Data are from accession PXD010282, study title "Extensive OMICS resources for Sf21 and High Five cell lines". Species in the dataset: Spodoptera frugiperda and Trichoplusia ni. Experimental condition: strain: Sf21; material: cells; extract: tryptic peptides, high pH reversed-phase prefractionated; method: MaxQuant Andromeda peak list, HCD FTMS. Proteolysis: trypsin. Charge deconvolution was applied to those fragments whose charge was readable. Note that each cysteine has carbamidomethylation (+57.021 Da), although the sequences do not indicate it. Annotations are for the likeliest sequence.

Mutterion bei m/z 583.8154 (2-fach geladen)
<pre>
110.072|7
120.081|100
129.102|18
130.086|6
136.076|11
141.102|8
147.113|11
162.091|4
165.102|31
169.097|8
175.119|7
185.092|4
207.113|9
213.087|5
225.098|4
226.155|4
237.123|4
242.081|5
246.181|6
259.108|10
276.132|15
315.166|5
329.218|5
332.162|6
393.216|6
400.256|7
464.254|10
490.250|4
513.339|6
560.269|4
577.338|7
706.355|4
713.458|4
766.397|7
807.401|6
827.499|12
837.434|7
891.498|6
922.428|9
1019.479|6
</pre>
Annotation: {"120.081": "imm F", "129.102": "y1-H2O", "276.132": "b2", "827.499": "y8-CH4SO", "147.113": "y1", "259.108": "b2-NH3", "464.254": "y4", "577.338": "y5", "400.256": "y4-CH4SO", "332.162": "int. LAM[+15.9949]", "393.216": "y3", "891.498": "y8", "130.086": "y1-NH3", "513.339": "y5-CH4SO", "246.181": "y2", "315.166": "int. NSL", "329.218": "y3-CH4SO", "713.458": "y7-CH4SO"}
Possible identities:
* FQNSLLAM[+15.9949]VK (confidence 0.99)
Formula: C52H87N13O15S; Calculated monoisotopic mass: 1165.6165 Da; Backbone bonds with an ion: 6 of 9; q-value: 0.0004; Measured neutral mass: 1165.616 Da; Stretches of unproven order: F1-Q2, N3-L5